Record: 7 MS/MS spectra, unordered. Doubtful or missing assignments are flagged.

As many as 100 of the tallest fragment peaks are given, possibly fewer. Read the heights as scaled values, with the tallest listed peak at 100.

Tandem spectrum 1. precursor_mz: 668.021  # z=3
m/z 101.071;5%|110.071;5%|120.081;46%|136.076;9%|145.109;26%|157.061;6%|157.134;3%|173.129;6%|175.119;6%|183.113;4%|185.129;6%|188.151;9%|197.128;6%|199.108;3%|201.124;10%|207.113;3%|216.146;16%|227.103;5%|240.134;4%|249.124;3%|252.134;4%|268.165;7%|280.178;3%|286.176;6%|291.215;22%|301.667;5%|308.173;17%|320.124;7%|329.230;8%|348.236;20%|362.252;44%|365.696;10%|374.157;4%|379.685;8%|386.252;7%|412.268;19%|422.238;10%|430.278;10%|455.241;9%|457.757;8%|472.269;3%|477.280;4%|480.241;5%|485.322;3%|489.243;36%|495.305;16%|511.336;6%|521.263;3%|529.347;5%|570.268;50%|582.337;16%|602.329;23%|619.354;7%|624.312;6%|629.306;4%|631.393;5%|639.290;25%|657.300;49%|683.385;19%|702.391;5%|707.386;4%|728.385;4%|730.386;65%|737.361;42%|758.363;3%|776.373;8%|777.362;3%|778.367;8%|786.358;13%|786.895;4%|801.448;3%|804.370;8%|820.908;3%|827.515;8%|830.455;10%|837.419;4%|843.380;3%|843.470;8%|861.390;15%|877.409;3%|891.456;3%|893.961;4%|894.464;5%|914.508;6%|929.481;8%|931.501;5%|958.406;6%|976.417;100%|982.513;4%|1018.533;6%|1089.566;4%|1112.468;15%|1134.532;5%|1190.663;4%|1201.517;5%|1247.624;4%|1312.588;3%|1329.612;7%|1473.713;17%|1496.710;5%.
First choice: (itraq4)-ALTVPELTQQMFDAK(itraq4) + a sodium ion in place of a proton (+21.982 Da) (site open) - very likely
Identified fragments:
y1: 291.22
y2: 362.25
y8: 1134.53
y9: 1247.62
y9^2+: 624.31
y11: 1473.71
y11^2+: 737.36
y12^2+: 786.90
y13^2+: 837.42
y14^2+: 893.96
b1: 216.15
b2: 329.23
b3: 430.28
b4: 529.35
y4-17: 629.31
b3-18: 412.27
b4-18: 511.34
a1: 188.15
Imm-Q: 101.07
Imm-F: 120.08
whole tag: 145.11
y14^2+ iso1: 894.46

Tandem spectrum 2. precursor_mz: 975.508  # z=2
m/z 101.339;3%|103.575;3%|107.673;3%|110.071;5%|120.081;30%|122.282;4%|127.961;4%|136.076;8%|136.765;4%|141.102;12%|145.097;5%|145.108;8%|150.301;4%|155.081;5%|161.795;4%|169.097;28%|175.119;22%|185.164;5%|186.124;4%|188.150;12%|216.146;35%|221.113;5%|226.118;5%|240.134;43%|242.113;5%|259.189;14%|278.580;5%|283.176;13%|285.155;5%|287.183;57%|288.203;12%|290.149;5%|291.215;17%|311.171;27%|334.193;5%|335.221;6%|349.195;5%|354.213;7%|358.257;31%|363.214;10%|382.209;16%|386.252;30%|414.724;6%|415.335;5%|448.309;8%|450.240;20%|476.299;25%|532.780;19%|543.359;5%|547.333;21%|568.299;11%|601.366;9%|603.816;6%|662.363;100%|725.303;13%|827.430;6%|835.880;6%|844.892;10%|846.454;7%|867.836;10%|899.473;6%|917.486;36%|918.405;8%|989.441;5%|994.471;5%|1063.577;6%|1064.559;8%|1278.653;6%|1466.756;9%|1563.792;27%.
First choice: (itraq4)-AFLADPSAFAAAAPAAAATT - very likely
Chemical formula: C86[13C]3H136N21[15N]O27
Bonds covered: 9 of 19
Identified fragments:
y2: 221.11
b1: 216.15
b2: 363.21
b3: 476.30
b4: 547.33
b5: 662.36
b7: 846.45
b8: 917.49
b9: 1064.56
b8-18: 899.47
a1: 188.15
a2: 335.22
a3: 448.31
AAP internal: 240.13
AAAA internal: 285.16
AFA internal: 290.15
AAAP internal: 311.17
PAAAA internal: 382.21
Imm-F: 120.08
whole tag: 145.11

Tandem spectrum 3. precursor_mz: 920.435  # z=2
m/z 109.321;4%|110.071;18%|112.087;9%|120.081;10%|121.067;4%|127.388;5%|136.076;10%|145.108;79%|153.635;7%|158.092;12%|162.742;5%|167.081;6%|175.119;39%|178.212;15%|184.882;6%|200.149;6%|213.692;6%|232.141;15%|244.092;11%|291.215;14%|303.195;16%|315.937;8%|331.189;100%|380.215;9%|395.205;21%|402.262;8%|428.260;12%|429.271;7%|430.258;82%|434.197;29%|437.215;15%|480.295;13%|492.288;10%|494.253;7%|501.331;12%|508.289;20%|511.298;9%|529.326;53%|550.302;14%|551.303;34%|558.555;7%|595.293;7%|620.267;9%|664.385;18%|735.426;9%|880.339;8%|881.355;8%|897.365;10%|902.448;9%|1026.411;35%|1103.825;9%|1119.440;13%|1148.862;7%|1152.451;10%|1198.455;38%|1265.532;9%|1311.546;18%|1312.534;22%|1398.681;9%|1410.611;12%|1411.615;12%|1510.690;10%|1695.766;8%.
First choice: (itraq4)-WVVIGDENYGEGS(fo)SR - toss-up; alternatively (itraq4)-WVVIGDENYGEGSS(fo)R - toss-up
Identified fragments, taking the likeliest candidate:
y1: 175.12
y4: 434.20
y6: 620.27
y8: 897.37
y9: 1026.41
y11: 1198.46
y12: 1311.55
y13: 1410.61
b1: 331.19
b2: 430.26
b3: 529.33
y1-17: 158.09
y8-17: 880.34
a1: 303.20
a2: 402.26
a3: 501.33
EN internal: 244.09
Imm-R-17: 112.09
Imm-Y: 136.08
whole tag: 145.11
y13 iso1: 1411.62

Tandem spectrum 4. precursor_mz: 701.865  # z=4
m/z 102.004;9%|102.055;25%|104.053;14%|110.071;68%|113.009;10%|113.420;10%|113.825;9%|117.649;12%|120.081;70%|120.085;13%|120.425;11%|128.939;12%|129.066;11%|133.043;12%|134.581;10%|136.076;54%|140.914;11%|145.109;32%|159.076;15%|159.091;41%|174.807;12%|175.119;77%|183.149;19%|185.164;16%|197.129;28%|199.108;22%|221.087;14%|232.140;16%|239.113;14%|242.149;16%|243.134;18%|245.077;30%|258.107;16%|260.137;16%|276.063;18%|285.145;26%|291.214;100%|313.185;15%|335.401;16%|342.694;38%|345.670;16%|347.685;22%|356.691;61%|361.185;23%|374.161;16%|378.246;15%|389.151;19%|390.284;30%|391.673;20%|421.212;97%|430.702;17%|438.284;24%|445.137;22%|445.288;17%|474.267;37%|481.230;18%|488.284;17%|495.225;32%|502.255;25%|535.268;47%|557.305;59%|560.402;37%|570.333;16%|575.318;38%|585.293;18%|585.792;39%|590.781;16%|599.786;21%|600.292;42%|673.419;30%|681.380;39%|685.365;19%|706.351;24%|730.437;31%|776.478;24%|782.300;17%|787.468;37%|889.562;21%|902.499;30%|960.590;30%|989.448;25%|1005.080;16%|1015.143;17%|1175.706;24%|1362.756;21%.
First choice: (itraq4)-SEITHELDEMIGETNALTDIK(itraq4)R selected as M+1 - near certain
Chemical formula: C113[13C]6H199N31[15N]2O42S
Bonds covered: 15 of 21
Identified fragments:
y1: 175.12
y3: 560.40
y5: 776.48
y6: 889.56
y6^2+: 445.29
y7: 960.59
y9: 1175.71
y11^2+: 681.38
b1: 232.14
b2: 361.19
b3: 474.27
b4: 575.32
b5^2+: 356.69
b6^2+: 421.21
b8^2+: 535.27
b9^2+: 599.79
b4-18: 557.31
b5-18^2+: 347.69
b9-18^2+: 590.78
Imm-E: 102.06
Imm-M: 104.05
Imm-H: 110.07
whole tag: 145.11
b9^2+ iso1: 600.29

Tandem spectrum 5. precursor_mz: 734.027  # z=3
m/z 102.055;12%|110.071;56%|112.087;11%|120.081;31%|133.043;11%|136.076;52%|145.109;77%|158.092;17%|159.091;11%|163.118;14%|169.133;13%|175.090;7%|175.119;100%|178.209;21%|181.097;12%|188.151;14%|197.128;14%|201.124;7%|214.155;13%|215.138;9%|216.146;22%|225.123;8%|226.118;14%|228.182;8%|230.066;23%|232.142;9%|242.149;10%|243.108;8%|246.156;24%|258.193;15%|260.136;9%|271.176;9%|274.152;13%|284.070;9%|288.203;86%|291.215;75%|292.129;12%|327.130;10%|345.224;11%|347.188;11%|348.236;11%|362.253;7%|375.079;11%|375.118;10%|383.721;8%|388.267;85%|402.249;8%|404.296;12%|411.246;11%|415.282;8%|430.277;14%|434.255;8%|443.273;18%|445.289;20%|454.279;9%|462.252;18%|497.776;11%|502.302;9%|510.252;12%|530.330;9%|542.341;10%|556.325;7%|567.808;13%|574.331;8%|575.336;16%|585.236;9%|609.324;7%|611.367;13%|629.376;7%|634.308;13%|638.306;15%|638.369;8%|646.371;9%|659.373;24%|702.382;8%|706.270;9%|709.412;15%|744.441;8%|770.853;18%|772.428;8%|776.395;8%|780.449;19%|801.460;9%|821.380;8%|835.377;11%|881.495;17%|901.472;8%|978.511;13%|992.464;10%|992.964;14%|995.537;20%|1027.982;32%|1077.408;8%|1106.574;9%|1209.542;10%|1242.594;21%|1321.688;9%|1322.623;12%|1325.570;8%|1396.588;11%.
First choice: (itraq4)-AMYQYRPQNEDELELR selected as M+1 - near certain
Chemical formula: C92[13C]3H147N26[15N]O31S
Bonds covered: 9 of 15
Identified fragments:
y1: 175.12
y2: 288.20
y4: 530.33
y5: 659.37
y10: 1242.59
y15^2+: 992.46
b1: 216.15
b2: 347.19
b3: 510.25
b4: 638.31
b11^2+: 770.85
b12^2+: 835.38
y1-17: 158.09
y2-17: 271.18
a1: 188.15
Imm-E: 102.06
Imm-R-17: 112.09
Imm-Y: 136.08
whole tag: 145.11
y15^2+ iso1: 992.96

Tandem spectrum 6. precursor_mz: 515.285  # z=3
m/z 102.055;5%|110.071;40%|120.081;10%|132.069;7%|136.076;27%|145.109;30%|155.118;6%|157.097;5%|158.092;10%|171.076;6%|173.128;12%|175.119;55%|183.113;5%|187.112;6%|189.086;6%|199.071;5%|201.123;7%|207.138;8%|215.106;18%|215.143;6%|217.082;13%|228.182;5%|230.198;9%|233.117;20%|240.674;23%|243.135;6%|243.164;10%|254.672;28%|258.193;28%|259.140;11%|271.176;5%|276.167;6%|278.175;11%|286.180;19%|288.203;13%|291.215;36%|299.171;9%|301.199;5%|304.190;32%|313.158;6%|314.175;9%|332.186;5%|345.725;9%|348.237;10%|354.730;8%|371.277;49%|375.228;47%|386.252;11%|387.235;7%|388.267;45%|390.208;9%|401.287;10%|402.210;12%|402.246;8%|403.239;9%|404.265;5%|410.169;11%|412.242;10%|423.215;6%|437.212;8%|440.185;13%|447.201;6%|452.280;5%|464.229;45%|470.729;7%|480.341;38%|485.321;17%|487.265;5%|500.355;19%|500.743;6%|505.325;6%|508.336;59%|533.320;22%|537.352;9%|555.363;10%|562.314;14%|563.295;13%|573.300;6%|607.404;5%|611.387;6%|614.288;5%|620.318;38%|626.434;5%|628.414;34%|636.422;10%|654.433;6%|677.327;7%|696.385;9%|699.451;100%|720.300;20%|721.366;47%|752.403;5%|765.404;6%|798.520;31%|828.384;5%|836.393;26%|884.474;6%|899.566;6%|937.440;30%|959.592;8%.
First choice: (itraq4)-LLHVTDTGVGMTR - near certain
Chemical formula: C63[13C]3H114N19[15N]O20S
Bonds covered: 11 of 12
Identified fragments:
y1: 175.12
y2: 276.17
y4: 464.23
y5: 563.30
y6: 620.32
y7: 721.37
y8: 836.39
y9: 937.44
b1: 258.19
b2: 371.28
b3: 508.34
b3^2+: 254.67
b4: 607.40
b5^2+: 354.73
b6^2+: 412.24
y1-17: 158.09
y2-17: 259.14
y4-17: 447.20
b5-18^2+: 345.73
b6-18^2+: 403.24
a1: 230.20
a3: 480.34
Imm-H: 110.07
whole tag: 145.11

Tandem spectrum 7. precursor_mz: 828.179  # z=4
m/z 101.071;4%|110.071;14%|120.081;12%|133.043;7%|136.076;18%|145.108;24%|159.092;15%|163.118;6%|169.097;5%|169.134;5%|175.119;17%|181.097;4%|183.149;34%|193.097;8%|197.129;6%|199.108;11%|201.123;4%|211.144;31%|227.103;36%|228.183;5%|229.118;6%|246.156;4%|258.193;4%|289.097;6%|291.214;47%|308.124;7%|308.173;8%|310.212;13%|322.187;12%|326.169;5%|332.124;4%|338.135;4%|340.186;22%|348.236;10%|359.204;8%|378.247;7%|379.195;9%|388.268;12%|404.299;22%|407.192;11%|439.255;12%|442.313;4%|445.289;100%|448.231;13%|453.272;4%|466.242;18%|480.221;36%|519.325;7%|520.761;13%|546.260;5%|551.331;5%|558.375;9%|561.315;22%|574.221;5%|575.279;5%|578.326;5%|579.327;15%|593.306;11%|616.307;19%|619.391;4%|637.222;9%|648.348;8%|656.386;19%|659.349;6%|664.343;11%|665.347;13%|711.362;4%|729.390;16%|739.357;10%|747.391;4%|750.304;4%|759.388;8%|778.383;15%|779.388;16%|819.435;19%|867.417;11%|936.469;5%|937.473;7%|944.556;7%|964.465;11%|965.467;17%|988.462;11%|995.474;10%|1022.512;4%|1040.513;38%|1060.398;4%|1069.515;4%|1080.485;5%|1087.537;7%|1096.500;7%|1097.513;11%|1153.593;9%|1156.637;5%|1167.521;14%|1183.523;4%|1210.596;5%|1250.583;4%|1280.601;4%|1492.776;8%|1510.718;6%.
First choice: (itraq4)-YASIC(cam)QQN(deam)GIVPIVEPEILPDGDHDLK(itraq4) - very likely
Chemical formula: C141[13C]6H233N35[15N]2O47S
Bonds covered: 15 of 26
Identified fragments:
y1: 291.21
y2: 404.30
y3: 519.33
y4: 656.39
y8: 1040.51
y8^2+: 520.76
y9: 1153.59
y12: 1492.78
b1: 308.17
b3: 466.24
b4: 579.33
b5: 739.36
b6: 867.42
b7: 995.47
b9: 1167.52
b10: 1280.60
y8-18: 1022.51
b3-18: 448.23
b4-18: 561.32
a4: 551.33
a5: 711.36
IVP internal: 310.21
VEP internal: 326.17
PEI internal: 340.19
PIVE internal: 439.26
PEIL internal: 453.27
PDGDHD internal: 637.22
PIVEPE internal: 665.35
Imm-Q: 101.07
Imm-H: 110.07
Imm-C(cam): 133.04
Imm-Y: 136.08
whole tag: 145.11

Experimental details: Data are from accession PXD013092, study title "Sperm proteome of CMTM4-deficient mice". The sample under study is from Mus musculus. Sample details: material: sperm; itraq mix: Cmtm4 knockout and wild type. Digestion: trypsin. Data were collected on Q Exactive.